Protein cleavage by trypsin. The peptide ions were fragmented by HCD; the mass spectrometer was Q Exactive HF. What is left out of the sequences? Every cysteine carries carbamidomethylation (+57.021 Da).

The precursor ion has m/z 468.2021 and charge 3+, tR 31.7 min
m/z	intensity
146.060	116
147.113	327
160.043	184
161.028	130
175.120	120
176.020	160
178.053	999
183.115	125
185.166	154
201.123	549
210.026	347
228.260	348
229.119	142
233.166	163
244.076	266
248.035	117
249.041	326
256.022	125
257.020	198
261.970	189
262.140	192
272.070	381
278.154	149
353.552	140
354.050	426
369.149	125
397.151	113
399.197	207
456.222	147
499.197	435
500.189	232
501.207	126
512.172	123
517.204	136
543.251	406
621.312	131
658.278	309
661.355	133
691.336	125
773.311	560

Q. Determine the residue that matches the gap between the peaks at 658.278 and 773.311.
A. A difference of 115.033 is observed; it matches aspartate (D), residue mass 115.027.

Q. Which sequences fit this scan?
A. {"QCLDIDDSGHDK": "99%"}

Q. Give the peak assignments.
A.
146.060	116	none
147.113	327	y1
160.043	184	none
161.028	130	none
175.120	120	none
176.020	160	none
178.053	999	none
183.115	125	none
185.166	154	none
201.123	549	none
210.026	347	none
228.260	348	none
229.119	142	none
233.166	163	none
244.076	266	none
248.035	117	none
249.041	326	none
256.022	125	none
257.020	198	none
261.970	189	none
262.140	192	y2
272.070	381	b2-NH3
278.154	149	none
353.552	140	none
354.050	426	none
369.149	125	none
397.151	113	none
399.197	207	y3
456.222	147	y4
499.197	435	b4-H2O
500.189	232	b4-NH3
501.207	126	y9++
512.172	123	none
517.204	136	b4
543.251	406	y5
621.312	131	none
658.278	309	y6
661.355	133	none
691.336	125	none
773.311	560	y7

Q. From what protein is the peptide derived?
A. Papilin isoform X1 (LOC112468935, A0A6J1RH68, Temnothorax curvispinosus), residues 86 to 97; number of other genes with the same peptide: 1.